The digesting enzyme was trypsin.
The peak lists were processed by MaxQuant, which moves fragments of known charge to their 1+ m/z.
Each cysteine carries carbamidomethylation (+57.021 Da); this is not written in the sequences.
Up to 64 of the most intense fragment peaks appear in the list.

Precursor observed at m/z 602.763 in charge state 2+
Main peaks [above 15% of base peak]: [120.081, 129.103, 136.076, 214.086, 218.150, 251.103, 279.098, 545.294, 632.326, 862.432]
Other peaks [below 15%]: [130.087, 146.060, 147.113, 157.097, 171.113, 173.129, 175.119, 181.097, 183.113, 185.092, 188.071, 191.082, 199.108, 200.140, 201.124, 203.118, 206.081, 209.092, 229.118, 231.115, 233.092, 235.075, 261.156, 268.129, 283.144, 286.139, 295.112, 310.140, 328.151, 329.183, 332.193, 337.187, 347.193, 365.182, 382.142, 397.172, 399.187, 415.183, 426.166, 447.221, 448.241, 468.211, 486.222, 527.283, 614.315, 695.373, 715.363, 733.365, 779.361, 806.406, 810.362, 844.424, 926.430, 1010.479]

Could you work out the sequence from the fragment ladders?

With m/z 602.763 and charge 2+, the precursor has a neutral mass of 1203.511 Da.

y ladder from the C-terminus, baseline water + proton = 19.018:
y1 147.113: +128.095 = K
y2 218.150: +71.037 = A
y3 347.193: +129.043 = E
y4 448.241: +101.048 = T
y5 545.294: +97.053 = P
y6 632.326: +87.032 = S
y7 779.361: +147.035 = M(+15.99)
y8 926.430: +147.069 = F
MH+ exceeds the last y ion by 278.09, corresponding to possibly D + Y, or M + M(+15.99)

b ions: N-terminus first, starting mass one proton (1.007):
b2 279.098: +278.091 = possibly D + Y, or F + M, or M + M(+15.99)
b3 426.166: +147.068 = F

That gives (278.091 Da)FM[Oxidation]SPTEAK; these steps do not settle the rest.

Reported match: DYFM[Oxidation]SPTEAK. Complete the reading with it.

278.091 = DY (calculated 278.090)
Peptide mass: 1203.512 Da (calculated).

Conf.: 99%
Assignments: 147.113 = y1, 218.150 = y2, 347.193 = y3, 448.241 = y4, 545.294 = y5, 632.326 = y6, 779.361 = y7, 926.430 = y8, 279.098 = b2, 426.166 = b3, 129.103 = y1-H2O, 130.087 = y1-NH3, 200.140 = y2-H2O, 201.124 = y2-NH3, 329.183 = y3-H2O, 527.283 = y5-H2O, 614.315 = y6-H2O, 715.363 = y7-CH4SO, 862.432 = y8-CH4SO, 251.103 = a2, 157.097 = int SP-CO, 171.113 = int PT-CO, 181.097 = int PT-H2O, 185.092 = int SP, 199.108 = int PT, 235.075 = int M[Oxidation]S, 268.129 = int SPT-H2O, 286.139 = int SPT, 295.112 = int FM[Oxidation], 310.140 = int PTE-H2O, 328.151 = int PTE, 382.142 = int FM[Oxidation]S, 399.187 = int PTEA, 415.183 = int SPTE, 120.081 = F immonium, 136.076 = Y immonium